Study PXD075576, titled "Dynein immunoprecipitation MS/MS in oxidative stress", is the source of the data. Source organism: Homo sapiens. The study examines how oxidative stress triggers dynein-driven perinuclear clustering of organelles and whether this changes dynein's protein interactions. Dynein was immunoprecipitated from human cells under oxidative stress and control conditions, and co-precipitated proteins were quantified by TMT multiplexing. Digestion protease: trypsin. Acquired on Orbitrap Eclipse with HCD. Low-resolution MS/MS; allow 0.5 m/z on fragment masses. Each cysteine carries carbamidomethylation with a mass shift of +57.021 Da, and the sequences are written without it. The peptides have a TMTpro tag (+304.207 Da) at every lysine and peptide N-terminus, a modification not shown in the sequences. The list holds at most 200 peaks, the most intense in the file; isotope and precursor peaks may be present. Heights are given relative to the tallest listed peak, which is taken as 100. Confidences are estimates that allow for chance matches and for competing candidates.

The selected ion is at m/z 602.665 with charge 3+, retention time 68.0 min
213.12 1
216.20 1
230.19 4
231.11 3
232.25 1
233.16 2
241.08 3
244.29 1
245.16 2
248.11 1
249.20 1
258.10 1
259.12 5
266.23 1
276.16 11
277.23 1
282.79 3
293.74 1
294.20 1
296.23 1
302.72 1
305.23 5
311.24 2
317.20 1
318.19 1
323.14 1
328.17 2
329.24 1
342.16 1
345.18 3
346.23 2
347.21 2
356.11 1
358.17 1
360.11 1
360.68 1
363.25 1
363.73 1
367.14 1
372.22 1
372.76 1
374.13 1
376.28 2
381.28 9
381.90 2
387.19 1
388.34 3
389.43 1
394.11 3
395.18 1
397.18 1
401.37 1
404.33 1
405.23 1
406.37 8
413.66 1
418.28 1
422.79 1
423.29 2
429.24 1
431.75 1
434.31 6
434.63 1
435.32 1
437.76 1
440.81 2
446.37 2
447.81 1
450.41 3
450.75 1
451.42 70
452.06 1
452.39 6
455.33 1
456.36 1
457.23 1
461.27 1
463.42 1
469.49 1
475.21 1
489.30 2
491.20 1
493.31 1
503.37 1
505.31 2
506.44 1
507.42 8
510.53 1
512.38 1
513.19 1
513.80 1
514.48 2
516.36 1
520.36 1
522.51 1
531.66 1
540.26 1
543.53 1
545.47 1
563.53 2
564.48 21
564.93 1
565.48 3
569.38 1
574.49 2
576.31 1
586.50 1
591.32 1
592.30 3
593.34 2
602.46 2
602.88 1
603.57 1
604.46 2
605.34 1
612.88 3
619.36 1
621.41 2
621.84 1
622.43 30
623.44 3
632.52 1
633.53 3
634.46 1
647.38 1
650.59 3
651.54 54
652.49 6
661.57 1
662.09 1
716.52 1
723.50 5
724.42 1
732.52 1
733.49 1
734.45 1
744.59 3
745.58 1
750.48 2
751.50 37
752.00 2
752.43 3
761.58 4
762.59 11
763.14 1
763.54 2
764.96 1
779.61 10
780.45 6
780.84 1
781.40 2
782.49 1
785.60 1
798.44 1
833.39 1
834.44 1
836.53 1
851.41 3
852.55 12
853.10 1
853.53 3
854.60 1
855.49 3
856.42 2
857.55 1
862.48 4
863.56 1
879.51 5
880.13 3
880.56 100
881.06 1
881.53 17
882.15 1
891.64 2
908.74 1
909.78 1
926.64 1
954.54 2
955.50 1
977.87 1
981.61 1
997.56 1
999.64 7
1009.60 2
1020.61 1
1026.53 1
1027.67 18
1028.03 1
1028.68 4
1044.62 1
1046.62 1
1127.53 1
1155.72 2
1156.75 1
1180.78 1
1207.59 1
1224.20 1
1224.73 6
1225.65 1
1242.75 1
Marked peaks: 451.42 [y1 +K]; 564.48 [y2 +L]; 282.79 [y2^2+]; 651.54 [y3 +S]; 779.61 [y4 +Q]; 650.59 [y8^2+]; 406.37 [b1 +T]; 507.42 [b2 +T]; 622.43 [b3 +D]; 751.50 [b4 +E]; 880.56 [b5 +E]; 440.81 [b5^2+]; 1027.67 [b6 +F]; 514.48 [b6^2+]; 1155.72 [b7 +Q]; 633.53 [y3-18]; 761.58 [y4-18]; 762.59 [y4-17]; 862.48 [b5-18]; 1009.60 [b6-18]; 505.31 [b6-18^2+]; 612.88 [b8-18^2+]; 723.50 [a4]; 852.55 [a5]; 623.44 [b3 isotope]; 634.46 [y3-18 isotope]; 652.49 [y3 isotope]; 780.45 [y4 isotope]; 863.56 [b5-18 isotope]; 1156.75 [b7 isotope]
Possible identities:
1) TTDEEFQSLK | confident
Explained intensity: 61%; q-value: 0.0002; Protein match: Golgin subfamily A member 4 (GOLGA4, Q13439); Protein's organism: Homo sapiens; Measured neutral mass: 1804.973 Da